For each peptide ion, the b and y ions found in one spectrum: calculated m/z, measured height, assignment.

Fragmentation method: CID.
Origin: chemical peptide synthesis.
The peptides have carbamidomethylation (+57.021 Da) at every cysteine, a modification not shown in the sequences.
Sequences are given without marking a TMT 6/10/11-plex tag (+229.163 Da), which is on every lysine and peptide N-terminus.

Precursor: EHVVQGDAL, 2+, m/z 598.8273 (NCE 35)
533.280,999 = b8^2+
497.761,969 = b7^2+
694.409,350 = b4
411.737,220 = b5^2+
496.272,130 = b2
503.246,120 = y5
822.467,120 = b5
440.248,80 = b6^2+
347.708,30 = b4^2+
359.213,20 = b1
879.489,10 = b6
994.516,10 = b7

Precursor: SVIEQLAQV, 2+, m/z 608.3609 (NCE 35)
558.325,999 = y5
970.577,899 = b7
899.520,466 = y8
786.456,333 = b5
246.145,233 = y2
529.355,166 = b3
317.182,100 = y3
658.397,100 = b4
430.266,67 = y4
687.367,67 = y6

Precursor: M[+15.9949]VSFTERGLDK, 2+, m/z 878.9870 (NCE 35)
376.276,999 = y1
691.353,856 = b10^2+
1381.698,785 = b10
377.206,143 = b1
817.509,143 = y5
940.465,71 = b6